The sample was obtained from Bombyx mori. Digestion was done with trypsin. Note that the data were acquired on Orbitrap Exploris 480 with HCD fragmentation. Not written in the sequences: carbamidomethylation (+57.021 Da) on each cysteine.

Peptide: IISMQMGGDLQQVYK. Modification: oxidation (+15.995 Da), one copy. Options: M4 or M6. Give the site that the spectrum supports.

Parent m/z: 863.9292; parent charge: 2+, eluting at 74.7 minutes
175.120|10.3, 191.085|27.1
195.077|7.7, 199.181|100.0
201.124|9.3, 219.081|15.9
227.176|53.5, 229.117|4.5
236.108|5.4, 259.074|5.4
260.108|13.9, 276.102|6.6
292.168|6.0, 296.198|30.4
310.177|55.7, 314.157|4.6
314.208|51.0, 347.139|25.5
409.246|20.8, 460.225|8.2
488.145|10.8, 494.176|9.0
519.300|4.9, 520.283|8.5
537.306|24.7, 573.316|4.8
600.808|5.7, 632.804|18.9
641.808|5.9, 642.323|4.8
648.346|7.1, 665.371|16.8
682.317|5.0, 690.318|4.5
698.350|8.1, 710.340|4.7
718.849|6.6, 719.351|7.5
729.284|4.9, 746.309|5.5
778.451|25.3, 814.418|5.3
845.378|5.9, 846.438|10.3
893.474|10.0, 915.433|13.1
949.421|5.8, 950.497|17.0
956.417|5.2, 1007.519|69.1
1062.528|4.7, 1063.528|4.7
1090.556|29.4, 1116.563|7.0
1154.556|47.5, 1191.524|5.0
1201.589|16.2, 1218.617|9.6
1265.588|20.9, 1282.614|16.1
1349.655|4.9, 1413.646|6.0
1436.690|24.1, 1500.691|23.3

Position of the modification: M6. Written out: IISMQM[Oxidation]GGDLQQVYK. Supporting ion data: y11^2 at 641.808, y10 at 1154.556 and y11 at 1282.614. Fit: M6, not M4.

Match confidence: near certain
Labelled peaks:
- 191.085: int. SM-CO
- 199.181: a2
- 201.124: int. IS
- 219.081: int. SM
- 227.176: b2
- 229.117: int. DL
- 260.108: int. MQ
- 276.102: int. QM[Oxidation]
- 292.168: y2-H2O
- 296.198: b3-H2O
- 310.177: y2
- 314.208: b3
- 347.139: int. SMQ
- 409.246: y3
- 460.225: int. ISMQ
- 494.176: int. SMQM[Oxidation]
- 520.283: y4-NH3
- 537.306: y4
- 632.804: y11-H2O^2
- 641.808: y11^2
- 648.346: y5-NH3
- 665.371: y5
- 778.451: y6
- 893.474: y7
- 949.421: b9
- 950.497: y8
- 1007.519: y9
- 1090.556: y10-CH4SO
- 1154.556: y10
- 1218.617: y11-CH4SO
- 1265.588: y11-NH3
- 1282.614: y11
- 1349.655: y12-CH4SO
- 1413.646: y12
- 1436.690: y13-CH4SO
- 1500.691: y13